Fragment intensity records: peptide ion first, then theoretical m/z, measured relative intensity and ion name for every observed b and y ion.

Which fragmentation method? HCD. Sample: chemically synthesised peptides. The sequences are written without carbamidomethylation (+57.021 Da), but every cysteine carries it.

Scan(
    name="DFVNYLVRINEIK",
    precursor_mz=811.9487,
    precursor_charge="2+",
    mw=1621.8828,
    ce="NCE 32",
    MZ=[147.113, 260.197, 263.103, 362.171, 389.239, 476.214, 503.282, 504.269, 574.345, 616.366, 631.367, 639.277, 680.901, 682.354, 752.361, 754.435, 772.468, 851.430, 871.536, 984.620, 1007.531, 1120.615, 1147.683, 1234.658, 1261.726, 1360.795, 1363.700, 1476.785],
    rel_int=[40, 46, 100, 30, 6, 18, 9, 4, 9, 7, 27, 20, 33, 7, 7, 31, 33, 3, 36, 45, 14, 10, 36, 12, 72, 12, 69, 17],
    ion=["y1+", "y2+", "b2+", "b3+", "y3+", "b4+", "y4+", "b8++", "y9++", "y5+", "y10++", "b5+", "y11++", "b11++", "b6+", "y12++", "y6+", "b7+", "y7+", "y8+", "b8+", "b9+", "y9+", "b10+", "y10+", "y11+", "b11+", "b12+"]
)

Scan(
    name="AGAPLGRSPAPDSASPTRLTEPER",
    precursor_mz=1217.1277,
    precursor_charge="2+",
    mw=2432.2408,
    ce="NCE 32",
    MZ=[175.119, 401.214, 530.257, 623.362, 631.305, 710.394, 744.389, 878.484, 905.950, 984.001, 1017.024, 1065.551, 1090.564, 1098.590, 1117.580, 1130.072, 1177.596, 1181.609, 1248.633, 1343.691],
    rel_int=[14, 35, 2, 10, 2, 9, 3, 4, 2, 2, 17, 4, 76, 2, 6, 100, 8, 2, 2, 32],
    ion=["y1+", "y3+", "y4+", "b7+", "y5+", "b8+", "y6+", "b10+", "y17++", "y18++", "b21++", "b22++", "b12+", "y9+", "y21++", "b23++", "b13+", "y23++", "b14+", "y12+"]
)

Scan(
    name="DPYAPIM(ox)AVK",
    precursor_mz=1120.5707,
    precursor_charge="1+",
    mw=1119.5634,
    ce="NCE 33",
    MZ=[147.113, 213.087, 246.181, 317.218, 376.150, 447.187, 464.254, 544.240, 577.338, 657.324, 674.391, 745.428, 804.360, 875.397, 908.491, 974.465, 1005.544],
    rel_int=[2, 6, 4, 6, 37, 46, 22, 21, 3, 12, 100, 25, 10, 12, 4, 7, 53],
    ion=["y1+", "b2+", "y2+", "y3+", "b3+", "b4+", "y4+", "b5+", "y5+", "b6+", "y6+", "y7+", "b7+", "b8+", "y8+", "b9+", "y9+"]
)

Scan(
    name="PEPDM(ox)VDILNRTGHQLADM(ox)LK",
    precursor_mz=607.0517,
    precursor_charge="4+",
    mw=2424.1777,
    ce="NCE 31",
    MZ=[147.113, 227.103, 260.197, 407.232, 439.182, 522.259, 542.631, 573.942, 586.218, 593.296, 643.338, 663.008, 700.359, 701.350, 706.380, 733.701, 756.901, 796.380, 800.313, 813.443, 870.957, 920.491],
    rel_int=[31, 75, 6, 12, 5, 13, 14, 7, 7, 24, 10, 8, 14, 18, 21, 100, 20, 6, 8, 16, 21, 11],
    ion=["y1+", "b2+", "y2+", "y3+", "b4+", "y4+", "y14+++", "b15+++", "b5+", "y5+", "y11++", "y17+++", "y12++", "y18+++", "y6+", "y19+++", "y13++", "b14++", "b7+", "y14++", "y15++", "y16++"]
)